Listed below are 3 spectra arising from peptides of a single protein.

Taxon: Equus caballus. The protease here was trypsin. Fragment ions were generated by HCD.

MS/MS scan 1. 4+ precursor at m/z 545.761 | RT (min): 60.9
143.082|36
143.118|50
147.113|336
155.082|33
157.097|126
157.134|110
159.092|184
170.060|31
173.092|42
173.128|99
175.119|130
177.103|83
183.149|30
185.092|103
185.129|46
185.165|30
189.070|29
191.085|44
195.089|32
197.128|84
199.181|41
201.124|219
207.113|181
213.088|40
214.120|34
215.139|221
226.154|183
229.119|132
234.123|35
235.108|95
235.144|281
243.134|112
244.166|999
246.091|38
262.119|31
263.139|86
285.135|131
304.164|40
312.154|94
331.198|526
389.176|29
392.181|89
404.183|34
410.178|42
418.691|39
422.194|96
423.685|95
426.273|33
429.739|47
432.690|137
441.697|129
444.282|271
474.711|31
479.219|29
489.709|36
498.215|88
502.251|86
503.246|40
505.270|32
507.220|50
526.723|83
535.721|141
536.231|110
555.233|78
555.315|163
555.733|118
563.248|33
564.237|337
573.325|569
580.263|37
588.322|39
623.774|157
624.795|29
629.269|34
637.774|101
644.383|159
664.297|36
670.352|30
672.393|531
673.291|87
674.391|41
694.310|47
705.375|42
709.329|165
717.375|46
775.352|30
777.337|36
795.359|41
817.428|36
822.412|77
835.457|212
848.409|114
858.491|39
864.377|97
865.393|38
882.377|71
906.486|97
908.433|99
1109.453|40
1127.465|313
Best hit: FHHGTNTSMGGFAYVEISPK (very strong, 99%)
Fragment annotation: 147.113 is y1 | 244.166 is y2 | 331.198 is y3 | 444.282 is y4 | 573.325 is y5 | 672.393 is y6 | 835.457 is y7 | 906.486 is y8 | 285.135 is b2 | 422.194 is b3 | 479.219 is b4 | 580.263 is b5 | 694.310 is b6 | 795.359 is b7 | 441.697 is b8++ | 507.220 is b9++ | 1127.465 is b11 | 564.237 is b11++ | 637.774 is b12++ | 673.291 is b13++ | 226.154 is y2-H2O | 157.097 is y3-H2O++ | 426.273 is y4-H2O | 555.315 is y5-H2O | 404.183 is b3-H2O | 777.337 is b7-H2O | 389.176 is b7-H2O++ | 864.377 is b8-H2O | 432.690 is b8-H2O++ | 498.215 is b9-H2O++ | 526.723 is b10-H2O++ | 1109.453 is b11-H2O | 555.233 is b11-H2O++ | 173.128 is IS-CO internal | 185.092 is SP internal | 189.070 is MG internal | 195.089 is HG internal | 201.124 is IS internal | 207.113 is AY-CO internal | 215.139 is EI-CO internal | 229.119 is VE internal | 235.108 is AY internal | 235.144 is YV-CO internal | 243.134 is EI internal | 246.091 is MGG internal | 262.119 is GGF internal | 263.139 is YV internal | 392.181 is YVE internal | 410.178 is HGTN internal | 505.270 is YVEI internal

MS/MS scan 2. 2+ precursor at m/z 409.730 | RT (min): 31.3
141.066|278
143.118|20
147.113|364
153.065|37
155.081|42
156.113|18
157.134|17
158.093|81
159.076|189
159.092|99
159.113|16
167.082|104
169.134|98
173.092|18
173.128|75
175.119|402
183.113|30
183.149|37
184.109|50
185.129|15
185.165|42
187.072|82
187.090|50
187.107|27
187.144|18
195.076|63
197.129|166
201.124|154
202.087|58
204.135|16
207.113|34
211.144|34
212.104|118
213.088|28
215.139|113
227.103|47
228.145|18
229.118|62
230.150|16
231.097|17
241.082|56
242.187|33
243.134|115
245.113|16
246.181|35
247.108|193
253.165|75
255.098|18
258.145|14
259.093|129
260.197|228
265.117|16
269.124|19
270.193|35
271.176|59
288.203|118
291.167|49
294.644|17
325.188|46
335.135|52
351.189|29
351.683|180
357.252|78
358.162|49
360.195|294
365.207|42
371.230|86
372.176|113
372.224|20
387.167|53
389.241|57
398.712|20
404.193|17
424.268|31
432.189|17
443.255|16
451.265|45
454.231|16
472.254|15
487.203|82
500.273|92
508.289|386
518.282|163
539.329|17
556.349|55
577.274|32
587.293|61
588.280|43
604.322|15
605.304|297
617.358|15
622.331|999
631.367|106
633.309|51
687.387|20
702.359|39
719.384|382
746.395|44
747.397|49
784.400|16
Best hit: VPNGYLR (very strong, 99%)
Fragment annotation: 175.119 is y1 | 288.203 is y2 | 451.265 is y3 | 508.289 is y4 | 622.331 is y5 | 719.384 is y6 | 360.195 is y6++ | 197.129 is b2 | 158.093 is y1-NH3 | 270.193 is y2-H2O | 271.176 is y2-NH3 | 605.304 is y5-NH3 | 702.359 is y6-NH3 | 351.683 is y6-NH3++ | 169.134 is a2 | 184.109 is PN-CO internal | 212.104 is PN internal | 269.124 is PNG internal | 335.135 is NGY internal | 432.189 is PNGY internal

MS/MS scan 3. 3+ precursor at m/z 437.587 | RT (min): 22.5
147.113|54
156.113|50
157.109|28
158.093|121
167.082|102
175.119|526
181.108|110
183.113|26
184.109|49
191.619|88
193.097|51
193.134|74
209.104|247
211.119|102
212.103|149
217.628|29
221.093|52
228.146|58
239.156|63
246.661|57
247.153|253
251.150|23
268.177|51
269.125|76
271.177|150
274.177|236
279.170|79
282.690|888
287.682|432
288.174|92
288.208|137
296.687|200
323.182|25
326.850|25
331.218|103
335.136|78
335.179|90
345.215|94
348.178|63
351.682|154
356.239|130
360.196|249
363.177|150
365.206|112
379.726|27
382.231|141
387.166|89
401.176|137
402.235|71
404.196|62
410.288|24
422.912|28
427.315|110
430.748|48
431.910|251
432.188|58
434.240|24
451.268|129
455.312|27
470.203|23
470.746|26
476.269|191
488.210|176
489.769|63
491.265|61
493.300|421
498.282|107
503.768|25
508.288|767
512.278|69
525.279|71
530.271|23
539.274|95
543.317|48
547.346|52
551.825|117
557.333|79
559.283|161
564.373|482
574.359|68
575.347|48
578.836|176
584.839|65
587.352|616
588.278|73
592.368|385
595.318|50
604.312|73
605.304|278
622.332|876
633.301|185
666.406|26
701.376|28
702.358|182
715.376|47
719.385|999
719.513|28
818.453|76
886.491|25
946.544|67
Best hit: HARKVPNGYLR (very strong, 99%)
Fragment annotation: 175.119 is y1 | 451.268 is y3 | 508.288 is y4 | 622.332 is y5 | 719.385 is y6 | 360.196 is y6++ | 818.453 is y7 | 946.544 is y8 | 551.825 is y9++ | 587.352 is y10++ | 209.104 is b2 | 365.206 is b3 | 493.300 is b4 | 247.153 is b4++ | 592.368 is b5 | 296.687 is b5++ | 345.215 is b6++ | 402.235 is b7++ | 430.748 is b8++ | 512.278 is b9++ | 157.109 is y1-H2O | 158.093 is y1-NH3 | 271.177 is y2-NH3 | 434.240 is y3-NH3 | 491.265 is y4-NH3 | 605.304 is y5-NH3 | 702.358 is y6-NH3 | 351.682 is y6-NH3++ | 543.317 is y9-NH3++ | 578.836 is y10-NH3++ | 348.178 is b3-NH3 | 476.269 is b4-NH3 | 574.359 is b5-H2O | 575.347 is b5-NH3 | 287.682 is b5-H2O++ | 288.174 is b5-NH3++ | 503.768 is b9-NH3++ | 181.108 is a2 | 564.373 is a5 | 431.910 is parent-NH3+++ | 184.109 is PN-CO internal | 193.097 is GY-CO internal | 212.103 is PN internal | 221.093 is GY internal | 228.146 is AR internal | 269.125 is PNG internal | 335.136 is NGY internal | 356.239 is ARK internal | 432.188 is PNGY internal | 455.312 is ARKV internal

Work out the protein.
Tartrate-resistant acid phosphatase type 5 (ACP5, F6WFF6).

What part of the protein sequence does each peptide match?
HARKVPNGYLR (270-280), VPNGYLR (274-280), FHHGTNTSMGGFAYVEISPK (281-300).

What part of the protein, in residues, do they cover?
9% coverage, from 31 of 335 residues.